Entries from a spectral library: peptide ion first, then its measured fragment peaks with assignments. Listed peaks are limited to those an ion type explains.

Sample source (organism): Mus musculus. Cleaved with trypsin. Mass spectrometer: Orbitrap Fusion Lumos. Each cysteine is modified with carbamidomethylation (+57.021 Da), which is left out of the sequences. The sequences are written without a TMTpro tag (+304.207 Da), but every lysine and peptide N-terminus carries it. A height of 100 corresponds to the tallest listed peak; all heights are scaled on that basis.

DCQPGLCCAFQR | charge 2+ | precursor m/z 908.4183
120.08=18.5% (imm. F), 175.12=71.8% (y1)
392.11=16.0% (CCA internal), 420.25=68.0% (b1)
521.28=16.3% (y4), 552.28=18.9% (a2)
580.28=22.4% (b2), 680.34=15.8% (a3)
708.34=60.7% (b3), 862.40=31.4% (b5)
975.49=17.9% (b6), 1091.50=21.3% (y9-NH3)
1108.52=100.0% (y9), 1396.61=96.4% (y11)
Estimated probability: 99%

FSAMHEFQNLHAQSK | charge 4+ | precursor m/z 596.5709
104.05=5.6% (imm. M), 110.07=100.0% (imm. H)
120.08=7.3% (imm. F), 209.11=3.9% (HA internal)
305.22=8.3% (intact tag), 439.73=8.1% (b5++)
451.32=17.6% (y1), 452.28=3.2% (b1)
504.25=10.1% (b6++), 538.36=11.8% (y2)
539.32=4.1% (b2), 577.79=6.1% (b7++)
582.36=6.0% (a3), 610.36=16.3% (b3)
641.82=4.0% (b8++), 649.39=4.9% (y3-NH3)
666.41=5.2% (y3), 690.33=3.4% (b9-NH3++)
698.84=3.3% (b9++), 737.46=5.3% (y4)
741.39=26.4% (b4)
Estimated probability: 99%

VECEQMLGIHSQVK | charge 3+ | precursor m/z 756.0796
101.07=8.0% (imm. Q), 102.06=9.9% (imm. E)
104.05=10.4% (imm. M), 110.07=100.0% (imm. H)
216.10=7.9% (SQ internal), 225.10=10.7% (HS internal)
290.08=9.1% (EC internal), 305.21=22.9% (intact tag)
404.28=24.5% (b1), 451.32=64.9% (y1)
451.78=11.2% (y5++), 533.33=28.8% (b2)
550.39=21.7% (y2), 649.88=12.1% (y9-H2O++)
678.45=18.3% (y3), 693.36=25.4% (b3)
765.48=50.7% (y4), 794.41=8.6% (a4)
822.41=29.0% (b4), 902.55=27.0% (y5)
922.47=8.8% (a5), 950.46=62.1% (b5)
1072.65=12.4% (y7), 1081.50=36.6% (b6)
1194.59=19.7% (b7), 1251.60=31.9% (b8)
1364.70=12.3% (b9)
Estimated probability: 99%

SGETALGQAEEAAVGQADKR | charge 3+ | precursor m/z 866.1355
101.07=8.9% (imm. Q), 175.12=21.8% (y1)
186.09=7.9% (GQ internal), 201.09=8.5% (AE internal)
257.12=5.6% (GQA internal), 299.17=5.9% (LGQ internal)
304.22=37.0% (y2++), 330.13=6.9% (AEE internal)
392.25=17.1% (b1), 449.27=6.4% (b2)
550.32=6.0% (a3), 560.31=13.8% (b3-H2O)
574.84=5.8% (y8++), 578.32=27.9% (b3)
590.40=8.5% (y2-NH3), 607.42=82.8% (y2)
610.36=11.6% (y9++), 661.35=10.3% (b4-H2O)
674.89=6.0% (y10++), 679.36=41.9% (b4)
732.39=12.9% (b5-H2O), 750.40=100.0% (b5)
776.46=5.6% (y4-NH3), 793.49=6.6% (y4)
863.48=51.4% (b6), 920.50=27.5% (b7)
961.55=10.9% (y6-NH3), 978.57=49.1% (y6)
1048.56=23.8% (b8), 1077.64=26.8% (y7)
1119.60=10.0% (b9), 1148.68=29.7% (y8)
1219.71=25.8% (y9), 1248.65=7.2% (b10)
1348.76=19.7% (y10), 1377.69=6.5% (b11)
1448.73=5.2% (b12), 1477.80=14.3% (y11)
1548.84=16.4% (y12), 1733.92=16.6% (y14)
Estimated probability: 99%

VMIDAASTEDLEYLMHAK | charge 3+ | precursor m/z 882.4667
110.07=100.0% (imm. H), 136.08=19.7% (imm. Y)
305.22=28.9% (intact tag), 330.21=14.1% (y3++)
404.29=26.3% (b1), 451.32=58.3% (y1)
522.36=21.9% (y2), 659.43=14.8% (y3)
763.44=26.3% (b4), 790.45=20.1% (y4)
834.48=17.5% (b5), 905.52=22.2% (b6)
992.55=11.4% (b7)
Estimated probability: 99%